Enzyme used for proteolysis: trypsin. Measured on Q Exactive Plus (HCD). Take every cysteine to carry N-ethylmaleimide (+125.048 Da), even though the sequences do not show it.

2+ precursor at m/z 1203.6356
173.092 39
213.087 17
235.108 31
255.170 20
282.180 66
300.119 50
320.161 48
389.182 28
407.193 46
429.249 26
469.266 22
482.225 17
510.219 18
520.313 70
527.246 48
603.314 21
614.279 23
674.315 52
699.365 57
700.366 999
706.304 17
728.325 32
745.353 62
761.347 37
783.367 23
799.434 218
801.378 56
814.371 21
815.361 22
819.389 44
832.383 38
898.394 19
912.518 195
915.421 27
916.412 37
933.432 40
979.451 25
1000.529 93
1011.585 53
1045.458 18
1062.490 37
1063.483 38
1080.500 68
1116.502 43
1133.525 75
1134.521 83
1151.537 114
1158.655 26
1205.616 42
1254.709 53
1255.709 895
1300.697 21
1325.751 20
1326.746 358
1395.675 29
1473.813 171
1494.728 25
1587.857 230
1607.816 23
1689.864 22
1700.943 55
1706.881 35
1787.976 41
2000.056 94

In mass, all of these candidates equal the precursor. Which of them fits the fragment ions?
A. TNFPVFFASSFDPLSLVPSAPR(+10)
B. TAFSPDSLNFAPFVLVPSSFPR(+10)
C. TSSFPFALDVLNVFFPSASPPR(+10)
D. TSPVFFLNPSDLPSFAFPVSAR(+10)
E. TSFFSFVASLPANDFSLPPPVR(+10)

Best fit: B

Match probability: 90%
Ions assigned: 282.180 -> y2, 429.249 -> y3, 603.314 -> y5, 700.366 -> y6, 799.434 -> y7, 912.518 -> y8, 1011.585 -> y9, 1158.655 -> y10, 1255.709 -> y11, 1326.746 -> y12, 1473.813 -> y13, 1587.857 -> y14, 1700.943 -> y15, 1787.976 -> y16, 2000.056 -> y18, 1000.529 -> y18²⁺, 173.092 -> b2, 320.161 -> b3, 407.193 -> b4, 706.304 -> b7, 819.389 -> b8, 933.432 -> b9, 1080.500 -> b10, 1151.537 -> b11, 1494.728 -> b14, 1607.816 -> b15, 1706.881 -> b16, 389.182 -> b4-H2O, 801.378 -> b8-H2O, 915.421 -> b9-H2O, 916.412 -> b9-NH3, 1062.490 -> b10-H2O, 1063.483 -> b10-NH3, 1133.525 -> b11-H2O, 1134.521 -> b11-NH3, 1689.864 -> b16-NH3, 213.087 -> int(PD), 235.108 -> int(FS), 300.119 -> int(SPD), 527.246 -> int(PDSLN), 674.315 -> int(PDSLNF)